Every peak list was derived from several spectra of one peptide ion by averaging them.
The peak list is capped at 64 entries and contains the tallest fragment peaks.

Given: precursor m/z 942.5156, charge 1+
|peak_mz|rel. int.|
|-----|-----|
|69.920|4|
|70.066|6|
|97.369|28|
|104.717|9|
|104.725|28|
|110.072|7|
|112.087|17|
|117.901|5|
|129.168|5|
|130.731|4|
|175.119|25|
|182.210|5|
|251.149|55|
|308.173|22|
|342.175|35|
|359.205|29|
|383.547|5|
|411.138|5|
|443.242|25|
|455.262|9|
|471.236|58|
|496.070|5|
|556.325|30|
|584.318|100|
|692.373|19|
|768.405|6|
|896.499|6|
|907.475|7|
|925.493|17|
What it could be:
1) LHGYLPSR	99%
Modified residues: none | Bond coverage: 5 of 7 | Taxon: Escherichia coli | Stretches of unproven order: L1-H2, P6-S7
Peak identities: 70.066: P immonium, 110.072: H immonium, 112.087: R-NH3 immonium, 175.119: y1, 251.149: b2, 308.173: b3, 359.205: y3, 443.242: a4, 455.262: y4-NH3, 471.236: b4, 556.325: a5, 584.318: b5, 692.373: y6, 768.405: b7, 925.493: prec-NH3

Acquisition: The analysed material came from Escherichia coli. The data were collected using HCD fragmentation.